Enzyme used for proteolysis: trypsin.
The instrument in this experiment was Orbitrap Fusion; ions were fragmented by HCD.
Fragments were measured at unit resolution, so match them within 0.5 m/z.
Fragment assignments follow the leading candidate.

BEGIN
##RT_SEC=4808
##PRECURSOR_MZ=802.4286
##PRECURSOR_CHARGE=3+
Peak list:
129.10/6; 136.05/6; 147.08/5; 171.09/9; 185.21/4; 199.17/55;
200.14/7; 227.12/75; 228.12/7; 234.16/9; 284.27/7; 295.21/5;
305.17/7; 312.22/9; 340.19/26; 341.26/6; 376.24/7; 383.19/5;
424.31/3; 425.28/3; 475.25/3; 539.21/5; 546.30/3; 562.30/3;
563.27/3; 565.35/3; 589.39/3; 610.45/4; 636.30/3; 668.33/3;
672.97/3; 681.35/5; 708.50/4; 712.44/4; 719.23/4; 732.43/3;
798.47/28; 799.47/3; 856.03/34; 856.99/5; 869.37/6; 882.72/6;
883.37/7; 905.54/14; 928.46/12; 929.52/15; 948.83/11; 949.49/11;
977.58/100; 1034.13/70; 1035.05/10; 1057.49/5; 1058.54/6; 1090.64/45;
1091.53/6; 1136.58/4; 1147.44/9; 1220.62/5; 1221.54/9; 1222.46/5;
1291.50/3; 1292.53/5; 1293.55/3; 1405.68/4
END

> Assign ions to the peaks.
129.10 is y1-H2O, 136.05 is Imm-Y, 147.08 is y1, 199.17 is a2, 227.12 is b2, 234.16 is y2, 305.17 is y3, 312.22 is a3, 340.19 is b3, 376.24 is y4, 539.21 is y5, 610.45 is y6, 681.35 is y7, 712.44 is y14^2, 798.47 is y16^2, 869.37 is y9, 948.83 is y19^2, 1136.58 is y12, 1405.68 is y14-H2O

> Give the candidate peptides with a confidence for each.
ILIIGSVNGDRMPVAGMAAYAASK
Probability correct: 99%

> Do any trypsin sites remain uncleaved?
Cleavage was missed after R11, for a total of 1.